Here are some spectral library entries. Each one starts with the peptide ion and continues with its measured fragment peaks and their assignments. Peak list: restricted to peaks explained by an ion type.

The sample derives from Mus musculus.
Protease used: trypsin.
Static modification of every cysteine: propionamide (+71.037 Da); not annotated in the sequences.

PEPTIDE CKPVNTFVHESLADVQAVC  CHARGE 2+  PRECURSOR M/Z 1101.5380
193.064 100 y1
200.104 9 QA internal
228.135 13 VQ internal
286.121 47 b2-NH3
292.133 64 y2
299.170 34 VQA internal
303.148 85 b2
311.170 12 PVN internal
363.168 23 y3
414.197 15 ADVQ internal
473.219 16 y4-H2O
491.228 27 y4
499.274 8 b4
590.288 9 y5
714.365 12 b6
749.378 10 b13²⁺
806.879 37 b14²⁺
856.430 17 b15²⁺
856.925 22 b15²⁺+i
920.444 25 b16²⁺
947.461 15 b17-NH3²⁺
955.979 52 b17²⁺
960.487 17 b8
1005.521 17 b18²⁺
1006.004 25 y18-NH3²⁺
1097.550 14 b9
1226.588 11 b10
1242.565 11 y11
1409.707 14 b12-NH3
1426.716 18 b12
1839.876 12 b16
1899.890 17 y17
1910.962 13 b17
Certainty: 0.99